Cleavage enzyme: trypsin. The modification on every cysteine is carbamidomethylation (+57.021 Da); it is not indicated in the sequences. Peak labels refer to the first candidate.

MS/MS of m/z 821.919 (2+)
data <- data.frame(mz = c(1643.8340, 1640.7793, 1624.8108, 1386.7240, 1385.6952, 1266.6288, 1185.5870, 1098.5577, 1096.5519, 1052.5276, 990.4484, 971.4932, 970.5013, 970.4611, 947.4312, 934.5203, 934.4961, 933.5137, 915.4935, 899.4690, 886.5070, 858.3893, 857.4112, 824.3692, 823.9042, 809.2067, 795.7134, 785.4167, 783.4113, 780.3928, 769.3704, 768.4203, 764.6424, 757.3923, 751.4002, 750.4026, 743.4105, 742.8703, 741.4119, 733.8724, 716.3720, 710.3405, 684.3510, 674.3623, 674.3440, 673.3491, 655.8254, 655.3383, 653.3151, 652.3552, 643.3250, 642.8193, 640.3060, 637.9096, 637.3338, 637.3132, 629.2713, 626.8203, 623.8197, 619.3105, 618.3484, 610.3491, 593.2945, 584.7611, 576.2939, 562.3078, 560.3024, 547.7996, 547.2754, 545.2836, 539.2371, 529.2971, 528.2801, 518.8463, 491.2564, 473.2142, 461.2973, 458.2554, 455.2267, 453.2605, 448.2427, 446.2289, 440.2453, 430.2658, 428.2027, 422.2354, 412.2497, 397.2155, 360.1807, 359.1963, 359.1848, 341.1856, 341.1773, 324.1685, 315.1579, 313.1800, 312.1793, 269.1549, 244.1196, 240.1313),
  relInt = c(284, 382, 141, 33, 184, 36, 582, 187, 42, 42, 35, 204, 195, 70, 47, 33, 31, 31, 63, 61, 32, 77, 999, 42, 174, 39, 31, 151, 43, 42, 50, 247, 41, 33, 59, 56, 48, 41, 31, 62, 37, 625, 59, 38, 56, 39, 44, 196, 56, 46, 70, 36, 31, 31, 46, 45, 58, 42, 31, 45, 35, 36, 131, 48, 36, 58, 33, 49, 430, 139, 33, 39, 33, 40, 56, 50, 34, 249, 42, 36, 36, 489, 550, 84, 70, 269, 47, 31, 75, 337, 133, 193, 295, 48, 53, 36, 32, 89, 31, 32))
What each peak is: 446.2289 = y4; 547.2754 = y5; 710.3405 = y6; 857.4112 = y7; 970.5013 = y8; 1098.5577 = y9; 1185.5870 = y10; 593.2945 = y10++; 642.8193 = y11++; 1385.6952 = y12; 359.1963 = b4; 458.2554 = b5; 545.2836 = b6; 673.3491 = b7; 933.5137 = b9; 1096.5519 = b10; 684.3510 = y12-H2O++; 733.8724 = y13-H2O++; 240.1313 = b3-H2O; 341.1856 = b4-H2O; 440.2453 = b5-H2O; 655.3383 = b7-H2O; 768.4203 = b8-H2O; 915.4935 = b9-H2O; 1266.6288 = b12-H2O; 430.2658 = a5; 934.5203 = b9 M+1
Matches:
- GTVTVSQIFYTSPSR 0.99
Calculated mass: 1641.8362 Da
Bonds covered: 9 of 14
Order not shown by the fragments: G1-V3, S12-R15